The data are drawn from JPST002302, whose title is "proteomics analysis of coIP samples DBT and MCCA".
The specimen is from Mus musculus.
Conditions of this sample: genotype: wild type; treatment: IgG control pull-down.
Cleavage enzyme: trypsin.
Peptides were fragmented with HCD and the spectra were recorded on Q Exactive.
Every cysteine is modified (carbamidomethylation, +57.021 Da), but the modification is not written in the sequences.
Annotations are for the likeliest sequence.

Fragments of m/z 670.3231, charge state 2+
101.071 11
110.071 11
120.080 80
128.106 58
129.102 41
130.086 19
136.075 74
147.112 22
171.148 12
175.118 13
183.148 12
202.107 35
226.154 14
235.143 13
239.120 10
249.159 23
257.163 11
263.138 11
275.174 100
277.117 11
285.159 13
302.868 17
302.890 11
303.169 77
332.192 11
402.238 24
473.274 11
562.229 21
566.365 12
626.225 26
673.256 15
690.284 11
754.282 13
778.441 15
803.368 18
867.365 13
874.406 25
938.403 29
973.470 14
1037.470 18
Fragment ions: y1 +K 147.11, y5 626.23, y6 +Q 754.28, y7 +L 867.37, y8 +A 938.40, y9 +V 1037.47, b2 +[+42.0106]-LF 303.17, b3 +V 402.24, b4 +A 473.27, y1-H2O 129.10, y1-NH3 130.09, y5-CH4SO 562.23, y6-CH4SO 690.28, y7-CH4SO 803.37, y8-CH4SO 874.41, y9-CH4SO 973.47, b2-H2O 285.16, a1 128.11, a2 275.17, immonium Q 101.07, immonium F 120.08
Peptide: [+42.0106]-LFVALQGCM[+15.9949]DK (likely, 80%)
Observed mass: 1338.632 Da